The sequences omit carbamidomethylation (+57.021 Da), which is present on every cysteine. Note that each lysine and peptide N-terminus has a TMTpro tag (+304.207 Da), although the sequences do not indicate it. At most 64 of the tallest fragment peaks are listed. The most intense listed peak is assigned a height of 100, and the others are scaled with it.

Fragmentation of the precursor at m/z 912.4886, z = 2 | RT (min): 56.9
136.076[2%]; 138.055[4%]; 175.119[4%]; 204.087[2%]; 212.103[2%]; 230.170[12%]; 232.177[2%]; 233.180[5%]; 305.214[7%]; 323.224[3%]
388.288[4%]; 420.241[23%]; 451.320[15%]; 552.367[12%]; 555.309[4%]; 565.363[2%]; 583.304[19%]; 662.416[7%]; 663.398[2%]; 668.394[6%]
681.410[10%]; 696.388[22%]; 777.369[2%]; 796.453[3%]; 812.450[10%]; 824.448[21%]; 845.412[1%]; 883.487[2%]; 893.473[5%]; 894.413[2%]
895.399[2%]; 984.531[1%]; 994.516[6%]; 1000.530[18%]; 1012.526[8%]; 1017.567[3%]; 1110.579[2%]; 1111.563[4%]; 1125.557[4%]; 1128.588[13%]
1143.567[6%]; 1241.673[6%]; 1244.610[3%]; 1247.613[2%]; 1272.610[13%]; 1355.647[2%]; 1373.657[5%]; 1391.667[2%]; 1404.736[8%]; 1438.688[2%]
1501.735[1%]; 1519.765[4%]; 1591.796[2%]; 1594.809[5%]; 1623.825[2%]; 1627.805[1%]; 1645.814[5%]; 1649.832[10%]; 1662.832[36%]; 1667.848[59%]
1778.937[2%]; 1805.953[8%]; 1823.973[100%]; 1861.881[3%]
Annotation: 451.320 is y1 | 552.367 is y2 | 681.410 is y3 | 812.450 is y4 | 1000.530 is y6 | 1128.588 is y7 | 1241.673 is y8 | 1404.736 is y9 | 420.241 is b1 | 583.304 is b2 | 696.388 is b3 | 824.448 is b4 | 1012.526 is b6 | 1143.567 is b7 | 1272.610 is b8 | 1373.657 is b9 | 663.398 is y3-H2O | 1110.579 is y7-H2O | 1111.563 is y7-NH3 | 893.473 is b5-H2O | 994.516 is b6-H2O | 1125.557 is b7-H2O | 1355.647 is b9-H2O | 555.309 is a2 | 668.394 is a3 | 796.453 is a4 | 984.531 is a6 | 1244.610 is a8 | 1823.973 is parent | 136.076 is immonium Y | 305.214 is tag ion
Peptide matches:
1. DYIQSTMETK, 99%
Precursor error: -0.3 ppm; Stretches of unproven order: S5-T6

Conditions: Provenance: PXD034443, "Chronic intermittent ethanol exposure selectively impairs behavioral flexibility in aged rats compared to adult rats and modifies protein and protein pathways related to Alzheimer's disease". organism=Rattus norvegicus. The sample: material: hippocampus; time: young adult (8 weeks old at start); tmt mix: ethanol gavage and water gavage rats; fraction: 23. Protease: trypsin. The spectra were recorded on Q Exactive HF.